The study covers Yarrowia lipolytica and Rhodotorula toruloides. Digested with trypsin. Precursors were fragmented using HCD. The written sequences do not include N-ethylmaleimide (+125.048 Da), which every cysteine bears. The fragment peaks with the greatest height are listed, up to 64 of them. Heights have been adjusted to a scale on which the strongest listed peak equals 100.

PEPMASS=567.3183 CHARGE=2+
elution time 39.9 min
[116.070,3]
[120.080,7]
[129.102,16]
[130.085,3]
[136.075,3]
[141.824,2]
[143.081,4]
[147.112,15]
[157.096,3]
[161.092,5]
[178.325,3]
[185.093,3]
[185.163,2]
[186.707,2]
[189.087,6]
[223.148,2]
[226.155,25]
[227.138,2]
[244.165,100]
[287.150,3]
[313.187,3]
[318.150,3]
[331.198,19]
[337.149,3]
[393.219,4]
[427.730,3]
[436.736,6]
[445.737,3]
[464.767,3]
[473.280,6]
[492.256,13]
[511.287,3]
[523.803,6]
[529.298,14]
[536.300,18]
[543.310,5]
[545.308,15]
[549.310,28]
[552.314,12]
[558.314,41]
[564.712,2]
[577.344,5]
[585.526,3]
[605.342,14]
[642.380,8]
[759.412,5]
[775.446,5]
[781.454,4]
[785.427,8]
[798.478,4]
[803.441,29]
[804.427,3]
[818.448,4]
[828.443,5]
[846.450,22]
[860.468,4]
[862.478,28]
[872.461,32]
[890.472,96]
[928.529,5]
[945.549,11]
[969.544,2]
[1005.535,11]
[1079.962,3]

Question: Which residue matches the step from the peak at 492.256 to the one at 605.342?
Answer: The gap is 113.086, which matches leucine or isoleucine (L/I), residue mass 113.084.

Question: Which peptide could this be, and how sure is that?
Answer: STFRLPTSPK (very high)

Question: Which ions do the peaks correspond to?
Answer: 147.112 = y1; 244.165 = y2; 331.198 = y3; 529.298 = y5; 642.380 = y6; 798.478 = y7; 945.549 = y8; 473.280 = y8++; 523.803 = y9++; 189.087 = b2; 492.256 = b4; 605.342 = b5; 803.441 = b7; 890.472 = b8; 445.737 = b8++; 129.102 = y1-H2O; 130.085 = y1-NH3; 226.155 = y2-H2O; 227.138 = y2-NH3; 313.187 = y3-H2O; 511.287 = y5-H2O; 781.454 = y7-NH3; 928.529 = y8-NH3; 464.767 = y8-NH3++; 785.427 = b7-H2O; 393.219 = b7-H2O++; 872.461 = b8-H2O; 436.736 = b8-H2O++; 161.092 = a2; 577.344 = a5; 775.446 = a7; 862.478 = a8; 558.314 = precursor-H2O++; 157.096 = internal SP-CO; 185.093 = internal SP; 120.080 = imm. F

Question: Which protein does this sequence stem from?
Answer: NADPH--cytochrome P450 reductase (AAT19DRAFT_13286, A0A2T0AE44, Rhodotorula toruloides), residues 539 to 548; the same sequence is also encoded elsewhere (other genes: 3).

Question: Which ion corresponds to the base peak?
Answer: m/z 244.165 is due to y2, that is, the last 2 residues (PK), charge 1+.

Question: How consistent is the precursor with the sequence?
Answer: Theory gives m/z 567.3193; the error is then -1.8 ppm.

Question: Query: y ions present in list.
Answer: y1, y2, y3, y5, y6, y7, y8 and y9.